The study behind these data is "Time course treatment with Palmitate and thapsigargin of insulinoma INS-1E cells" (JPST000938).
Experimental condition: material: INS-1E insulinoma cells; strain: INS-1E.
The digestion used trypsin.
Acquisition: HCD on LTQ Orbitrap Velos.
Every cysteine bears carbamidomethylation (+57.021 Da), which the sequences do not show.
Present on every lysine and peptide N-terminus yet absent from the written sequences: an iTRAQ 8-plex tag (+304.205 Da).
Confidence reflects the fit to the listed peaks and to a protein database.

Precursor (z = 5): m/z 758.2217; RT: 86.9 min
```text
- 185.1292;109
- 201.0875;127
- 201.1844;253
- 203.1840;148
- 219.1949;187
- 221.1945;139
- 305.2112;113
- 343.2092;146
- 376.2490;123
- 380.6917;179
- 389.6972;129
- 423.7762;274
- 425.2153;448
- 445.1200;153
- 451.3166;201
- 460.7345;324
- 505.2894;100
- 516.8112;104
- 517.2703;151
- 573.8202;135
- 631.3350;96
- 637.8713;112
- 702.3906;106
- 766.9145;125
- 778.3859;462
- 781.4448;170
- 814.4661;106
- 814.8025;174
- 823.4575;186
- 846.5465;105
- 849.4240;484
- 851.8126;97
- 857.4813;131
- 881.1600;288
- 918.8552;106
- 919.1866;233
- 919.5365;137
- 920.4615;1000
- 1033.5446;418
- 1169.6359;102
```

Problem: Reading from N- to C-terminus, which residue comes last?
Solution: Arginine (R)

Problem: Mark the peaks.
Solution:
185.1292  internal AL
201.0875  internal EA
305.2112  intact tag
343.2092  y3
376.2490  b1
423.7762  y5^2
505.2894  b2
516.8112  y7^2
631.3350  b4-18
637.8713  y9^2
702.3906  y10^2
766.9145  y11^2
778.3859  b5
781.4448  y15^3
814.4661  y16^3
814.8025  y16^3 iso1
823.4575  y12^2
846.5465  y5
849.4240  b6
857.4813  y17^3
881.1600  y18^3
918.8552  y19^3
919.1866  y19^3 iso1
919.5365  y19^3 iso2
920.4615  b7
1033.5446  b8

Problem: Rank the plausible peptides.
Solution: AEGSEAALLAEVYTKLEEIEADKAPAR
Est. probability: 0.99
Close rivals: none found

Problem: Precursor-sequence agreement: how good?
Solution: We calculate m/z 758.2237, so the error is -2.6 ppm.

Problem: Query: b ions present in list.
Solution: b1, b2, b5, b6, b7 and b8.

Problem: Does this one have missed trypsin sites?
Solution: 2, located after K15 and K23.

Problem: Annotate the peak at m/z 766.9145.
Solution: The m/z 766.9145 peak is y11^2, meaning the last 11 residues (EEIEADKAPAR), charge 2+.